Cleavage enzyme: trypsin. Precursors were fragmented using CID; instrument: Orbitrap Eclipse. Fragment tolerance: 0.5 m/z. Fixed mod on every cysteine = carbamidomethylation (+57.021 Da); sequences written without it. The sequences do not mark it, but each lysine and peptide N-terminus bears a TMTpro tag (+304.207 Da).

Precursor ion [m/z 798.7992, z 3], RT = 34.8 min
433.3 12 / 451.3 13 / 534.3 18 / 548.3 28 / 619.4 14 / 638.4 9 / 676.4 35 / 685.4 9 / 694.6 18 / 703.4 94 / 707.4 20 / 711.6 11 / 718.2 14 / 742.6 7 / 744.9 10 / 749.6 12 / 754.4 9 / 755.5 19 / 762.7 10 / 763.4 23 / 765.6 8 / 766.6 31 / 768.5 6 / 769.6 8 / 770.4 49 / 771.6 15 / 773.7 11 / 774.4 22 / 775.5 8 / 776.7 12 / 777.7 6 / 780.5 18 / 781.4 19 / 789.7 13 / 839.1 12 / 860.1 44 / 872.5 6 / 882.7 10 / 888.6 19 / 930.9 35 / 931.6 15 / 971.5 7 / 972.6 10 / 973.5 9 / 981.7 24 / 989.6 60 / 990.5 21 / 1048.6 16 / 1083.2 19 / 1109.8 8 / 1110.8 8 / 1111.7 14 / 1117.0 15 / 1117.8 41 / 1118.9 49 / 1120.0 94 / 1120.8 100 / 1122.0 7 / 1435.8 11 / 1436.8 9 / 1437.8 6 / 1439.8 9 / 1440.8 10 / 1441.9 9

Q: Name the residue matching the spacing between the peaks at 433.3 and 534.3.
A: The step is 101.0; threonine (T) has residue mass 101.0 and matches it.

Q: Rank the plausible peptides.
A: QTPSGPTKPSEGPAK
Probability correct: 99%

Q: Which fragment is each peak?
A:
- 451.3: y1
- 619.4: y3
- 676.4: y4
- 989.6: y7
- 711.6: y8++
- 839.1: y11++
- 882.7: y12++
- 930.9: y13++
- 981.7: y14++
- 433.3: b1
- 534.3: b2
- 872.5: b6
- 703.4: b8++
- 860.1: b11++
- 888.6: b12++
- 971.5: y7-H2O
- 694.6: b8-H2O++
- 972.6: b14++ or y14-H2O++
- 990.5: y7 iso1

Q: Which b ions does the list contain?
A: b1, b2, b6, b8, b11 and b12.

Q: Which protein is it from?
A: Leiomodin-1 (LMOD1, P29536), residues 294 to 308.

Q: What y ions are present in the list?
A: y1, y3, y4, y7, y8, y11, y12, y13 and y14.

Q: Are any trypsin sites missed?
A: Zero.